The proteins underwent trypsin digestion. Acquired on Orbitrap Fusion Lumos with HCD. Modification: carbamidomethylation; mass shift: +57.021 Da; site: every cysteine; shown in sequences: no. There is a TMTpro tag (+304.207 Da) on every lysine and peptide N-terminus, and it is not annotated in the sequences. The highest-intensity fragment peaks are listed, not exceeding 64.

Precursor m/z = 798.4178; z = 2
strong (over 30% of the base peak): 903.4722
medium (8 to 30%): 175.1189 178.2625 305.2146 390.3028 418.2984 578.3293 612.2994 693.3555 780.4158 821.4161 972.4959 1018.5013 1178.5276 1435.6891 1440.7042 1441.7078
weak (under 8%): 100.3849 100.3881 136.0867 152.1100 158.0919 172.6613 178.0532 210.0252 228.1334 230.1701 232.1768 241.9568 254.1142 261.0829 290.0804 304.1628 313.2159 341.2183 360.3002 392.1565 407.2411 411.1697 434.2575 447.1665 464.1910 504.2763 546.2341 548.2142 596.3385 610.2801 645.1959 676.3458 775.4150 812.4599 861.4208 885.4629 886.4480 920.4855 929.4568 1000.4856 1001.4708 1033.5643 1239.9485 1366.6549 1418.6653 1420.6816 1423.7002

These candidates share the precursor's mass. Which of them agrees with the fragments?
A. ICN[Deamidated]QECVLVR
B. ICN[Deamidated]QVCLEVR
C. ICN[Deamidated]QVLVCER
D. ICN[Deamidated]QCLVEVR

The answer is ICN[Deamidated]QVLVCER, option C. The b and y ions that match come to 9 for A, 11 for B, 14 for C and 9 for D.

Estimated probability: 99%
Peak identities:
y(1)-NH3 158.0919
y(1) 175.1189
internal QV 228.1334
internal CE 290.0804
y(2) 304.1628
tag ion 305.2146
internal QVL 341.2183
a(1) 390.3028
b(1) 418.2984
y(3)-NH3 447.1665
y(3) 464.1910
y(4)-NH3 546.2341
b(2) 578.3293
y(5) 676.3458
b(3) 693.3555
y(6) 775.4150
b(4) 821.4161
y(7)-H2O 885.4629
y(7)-NH3 886.4480
y(7) 903.4722
b(5) 920.4855
y(8)-H2O 1000.4856
y(8)-NH3 1001.4708
y(8) 1018.5013
b(6) 1033.5643
y(9) 1178.5276